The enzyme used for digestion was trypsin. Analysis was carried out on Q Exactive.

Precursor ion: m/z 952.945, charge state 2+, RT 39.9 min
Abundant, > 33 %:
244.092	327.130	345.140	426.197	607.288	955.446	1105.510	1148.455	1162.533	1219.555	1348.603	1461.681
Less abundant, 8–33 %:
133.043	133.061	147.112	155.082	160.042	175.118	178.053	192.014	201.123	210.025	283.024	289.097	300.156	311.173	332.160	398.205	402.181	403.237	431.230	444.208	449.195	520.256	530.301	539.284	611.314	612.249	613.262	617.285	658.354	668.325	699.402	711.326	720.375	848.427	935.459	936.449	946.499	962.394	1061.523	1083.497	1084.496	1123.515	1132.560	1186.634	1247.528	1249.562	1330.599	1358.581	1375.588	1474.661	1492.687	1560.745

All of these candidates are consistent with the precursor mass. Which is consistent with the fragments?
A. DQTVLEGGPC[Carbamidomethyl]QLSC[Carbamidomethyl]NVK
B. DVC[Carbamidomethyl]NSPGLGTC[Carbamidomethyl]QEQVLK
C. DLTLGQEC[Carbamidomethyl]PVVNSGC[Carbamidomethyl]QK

A = DQTVLEGGPC[Carbamidomethyl]QLSC[Carbamidomethyl]NVK.

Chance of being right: 0.99
Assignments:
1219.555	y11
327.130	b3-H2O
1461.681	y13
1348.603	y12
426.197	b4-H2O
244.092	b2
1162.533	y10
1105.510	y9
607.288	y5
345.140	b3
289.097	internal C[Carbamidomethyl]Q
444.208	b4
720.375	y6
520.256	y4
848.427	y7
147.112	y1
133.043	imm. C(cam)
1560.745	y14
300.156	internal LEG
201.123	internal TV
668.325	b6-H2O
539.284	b5-H2O
155.082	internal GP
402.181	internal C[Carbamidomethyl]QL